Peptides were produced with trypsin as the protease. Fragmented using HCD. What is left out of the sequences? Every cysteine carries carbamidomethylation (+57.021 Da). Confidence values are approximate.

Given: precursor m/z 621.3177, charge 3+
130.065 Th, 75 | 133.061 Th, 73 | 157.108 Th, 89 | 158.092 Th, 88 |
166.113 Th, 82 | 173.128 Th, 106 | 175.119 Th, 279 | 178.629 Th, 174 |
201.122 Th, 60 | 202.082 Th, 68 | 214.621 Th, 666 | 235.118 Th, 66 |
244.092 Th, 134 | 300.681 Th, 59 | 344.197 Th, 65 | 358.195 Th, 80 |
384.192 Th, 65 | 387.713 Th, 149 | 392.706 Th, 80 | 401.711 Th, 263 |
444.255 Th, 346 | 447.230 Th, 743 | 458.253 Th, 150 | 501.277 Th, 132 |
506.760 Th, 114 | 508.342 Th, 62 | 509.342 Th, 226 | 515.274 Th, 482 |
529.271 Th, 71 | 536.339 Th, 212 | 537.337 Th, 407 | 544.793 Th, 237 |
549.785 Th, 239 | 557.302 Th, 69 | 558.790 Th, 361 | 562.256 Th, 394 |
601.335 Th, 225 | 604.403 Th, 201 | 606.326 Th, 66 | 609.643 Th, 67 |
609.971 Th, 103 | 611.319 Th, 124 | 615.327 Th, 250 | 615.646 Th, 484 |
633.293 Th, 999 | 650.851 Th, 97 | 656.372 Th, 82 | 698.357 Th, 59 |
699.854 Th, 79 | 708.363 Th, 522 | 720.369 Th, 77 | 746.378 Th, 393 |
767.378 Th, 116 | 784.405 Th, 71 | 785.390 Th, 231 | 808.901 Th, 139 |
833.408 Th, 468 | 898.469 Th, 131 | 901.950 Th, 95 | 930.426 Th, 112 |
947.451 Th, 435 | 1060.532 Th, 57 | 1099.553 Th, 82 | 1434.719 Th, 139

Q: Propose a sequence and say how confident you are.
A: RRDISSSLNSLADSNAR
Confidence: 99%

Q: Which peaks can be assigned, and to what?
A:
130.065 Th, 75 [n/a] | 133.061 Th, 73 [n/a] | 157.108 Th, 89 [b2++] | 158.092 Th, 88 [y1-NH3] |
166.113 Th, 82 [n/a] | 173.128 Th, 106 [int. IS-CO] | 175.119 Th, 279 [y1] | 178.629 Th, 174 [n/a] |
201.122 Th, 60 [int. IS] | 202.082 Th, 68 [int. NS] | 214.621 Th, 666 [b3++] | 235.118 Th, 66 [n/a] |
244.092 Th, 134 [n/a] | 300.681 Th, 59 [n/a] | 344.197 Th, 65 [n/a] | 358.195 Th, 80 [b6++] |
384.192 Th, 65 [n/a] | 387.713 Th, 149 [n/a] | 392.706 Th, 80 [b7-H2O++] | 401.711 Th, 263 [b7++] |
444.255 Th, 346 [n/a] | 447.230 Th, 743 [y4] | 458.253 Th, 150 [b8++] | 501.277 Th, 132 [n/a] |
506.760 Th, 114 [b9-NH3++] | 508.342 Th, 62 [n/a] | 509.342 Th, 226 [n/a] | 515.274 Th, 482 [b9++] |
529.271 Th, 71 [n/a] | 536.339 Th, 212 [n/a] | 537.337 Th, 407 [n/a] | 544.793 Th, 237 [n/a] |
549.785 Th, 239 [b10-H2O++] | 557.302 Th, 69 [n/a] | 558.790 Th, 361 [b10++] | 562.256 Th, 394 [y5] |
601.335 Th, 225 [n/a] | 604.403 Th, 201 [n/a] | 606.326 Th, 66 [b11-H2O++] | 609.643 Th, 67 [n/a] |
609.971 Th, 103 [n/a] | 611.319 Th, 124 [b5-NH3] | 615.327 Th, 250 [b11++] | 615.646 Th, 484 [precursor-NH3+++] |
633.293 Th, 999 [y6] | 650.851 Th, 97 [b12++] | 656.372 Th, 82 [n/a] | 698.357 Th, 59 [b6-NH3] |
699.854 Th, 79 [b13-NH3++] | 708.363 Th, 522 [b13++] | 720.369 Th, 77 [n/a] | 746.378 Th, 393 [y7] |
767.378 Th, 116 [n/a] | 784.405 Th, 71 [b7-H2O] | 785.390 Th, 231 [b7-NH3] | 808.901 Th, 139 [b15++] |
833.408 Th, 468 [y8] | 898.469 Th, 131 [b8-NH3] | 901.950 Th, 95 [n/a] | 930.426 Th, 112 [y9-NH3] |
947.451 Th, 435 [y9] | 1060.532 Th, 57 [y10] | 1099.553 Th, 82 [b10-NH3] | 1434.719 Th, 139 [y14]

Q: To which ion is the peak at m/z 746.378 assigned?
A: m/z 746.378 is assigned as y7, that is, the last 7 residues (LADSNAR), charge 1+.